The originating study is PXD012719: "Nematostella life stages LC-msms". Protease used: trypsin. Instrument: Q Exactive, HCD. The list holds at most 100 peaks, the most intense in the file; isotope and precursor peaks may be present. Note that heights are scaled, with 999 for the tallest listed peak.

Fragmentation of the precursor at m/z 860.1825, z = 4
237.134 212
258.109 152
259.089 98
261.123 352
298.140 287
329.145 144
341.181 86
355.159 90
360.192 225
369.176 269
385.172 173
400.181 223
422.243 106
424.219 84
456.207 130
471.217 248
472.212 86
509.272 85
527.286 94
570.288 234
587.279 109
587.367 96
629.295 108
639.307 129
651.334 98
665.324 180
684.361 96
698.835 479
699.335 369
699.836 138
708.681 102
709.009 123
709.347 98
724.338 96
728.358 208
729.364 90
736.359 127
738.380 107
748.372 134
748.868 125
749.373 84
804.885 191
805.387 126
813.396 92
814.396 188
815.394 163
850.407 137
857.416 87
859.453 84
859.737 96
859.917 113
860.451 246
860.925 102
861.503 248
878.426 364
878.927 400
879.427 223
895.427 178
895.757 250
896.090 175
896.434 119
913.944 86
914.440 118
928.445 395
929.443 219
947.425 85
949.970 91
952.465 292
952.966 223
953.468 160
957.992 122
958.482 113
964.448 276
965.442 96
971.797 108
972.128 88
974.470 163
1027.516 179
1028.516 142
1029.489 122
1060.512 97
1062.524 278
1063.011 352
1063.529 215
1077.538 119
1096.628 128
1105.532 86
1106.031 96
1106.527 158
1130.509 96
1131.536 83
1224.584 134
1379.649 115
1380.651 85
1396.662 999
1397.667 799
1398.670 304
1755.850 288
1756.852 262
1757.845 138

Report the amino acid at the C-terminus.
K (lysine).

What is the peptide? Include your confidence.
- GAEAAAVSVATSVLSPEAAPYVPGIQNYHYYNK, probability 0.99

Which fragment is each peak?
| m/z | ion |
|---|---|
| 1396.66 | y(11) |
| 1397.67 | y(11) 13C |
| 698.84 | y(11)²⁺ |
| 878.93 | y(14)²⁺ 13C |
| 699.34 | y(11)²⁺ 13C |
| 878.43 | y(14)²⁺ |
| 1398.67 | y(11) 13C2 |
| 1755.85 | y(14) |
| 298.14 | internal PEA |
| 1062.52 | y(18)²⁺ |
| 369.18 | internal PEAA |
| 1756.85 | y(14) 13C |
| 471.22 | b(6) |
| 570.29 | b(7) |
| 360.19 | internal PYV |
| 879.43 | y(14)²⁺ 13C2 |
| 400.18 | b(5) |
| 385.17 | internal SPEA |
| 258.11 | b(3) |
| 329.15 | b(4) |
| 699.84 | y(11)²⁺ 13C2 |
| 1757.85 | y(14) 13C2 |
| 748.37 | y(12)²⁺ |
| 639.31 | b(8)-H2O |
| 748.87 | y(12)²⁺ 13C |
| 709.01 | y(18)³⁺ 13C |
| 914.44 | y(15)²⁺ 13C |
| 1379.65 | y(11)-NH3 |
| 587.28 | y(4) |
| 629.30 | internal PEAAPY |
| 738.38 | b(9)-H2O |
| 708.68 | y(18)³⁺ |
| 709.35 | y(18)³⁺ 13C2 |
| 724.34 | y(5) |
| 913.94 | y(15)²⁺ |
| 1380.65 | y(11)-NH3 13C |
| 424.22 | y(3) |
| 749.37 | y(12)²⁺ 13C2 |

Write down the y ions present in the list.
y3, y4, y5, y11, y12, y14, y15 and y18.

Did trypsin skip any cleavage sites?
No missed cleavages.

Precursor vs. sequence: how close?
The m/z calculates to 860.1808, so the error is +2.0 ppm.

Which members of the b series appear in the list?
b3, b4, b5, b6 and b7.